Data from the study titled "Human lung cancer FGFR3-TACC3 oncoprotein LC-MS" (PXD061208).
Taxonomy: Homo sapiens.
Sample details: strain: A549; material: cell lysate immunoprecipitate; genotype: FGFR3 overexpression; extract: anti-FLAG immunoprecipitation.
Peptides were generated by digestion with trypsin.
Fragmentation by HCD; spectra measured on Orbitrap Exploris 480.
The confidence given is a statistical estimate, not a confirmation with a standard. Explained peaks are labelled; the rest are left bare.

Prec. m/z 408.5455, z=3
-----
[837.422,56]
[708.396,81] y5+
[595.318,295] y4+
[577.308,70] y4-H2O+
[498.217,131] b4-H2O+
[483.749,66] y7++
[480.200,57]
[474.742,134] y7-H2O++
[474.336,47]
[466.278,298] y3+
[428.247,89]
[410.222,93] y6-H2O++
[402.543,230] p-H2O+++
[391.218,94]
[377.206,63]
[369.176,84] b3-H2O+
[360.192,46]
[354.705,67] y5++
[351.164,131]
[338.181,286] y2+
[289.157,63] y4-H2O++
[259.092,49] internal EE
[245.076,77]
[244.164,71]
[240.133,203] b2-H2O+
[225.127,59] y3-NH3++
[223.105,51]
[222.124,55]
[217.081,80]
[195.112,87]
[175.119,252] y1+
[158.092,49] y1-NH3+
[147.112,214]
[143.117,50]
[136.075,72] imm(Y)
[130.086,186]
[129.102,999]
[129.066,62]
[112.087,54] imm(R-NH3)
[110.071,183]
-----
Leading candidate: EKEEIEKYR
Est. probability: 0.99
Other possibilities: -
Mods: none
Error: -3.8 ppm
Backbone bonds with an ion: 6 of 8
Protein match: Pre-mRNA-processing factor 6 (PRPF6, O94906)
Location: 124-132
Protein's organism: Homo sapiens
Residues whose order the peaks leave open: E1-K2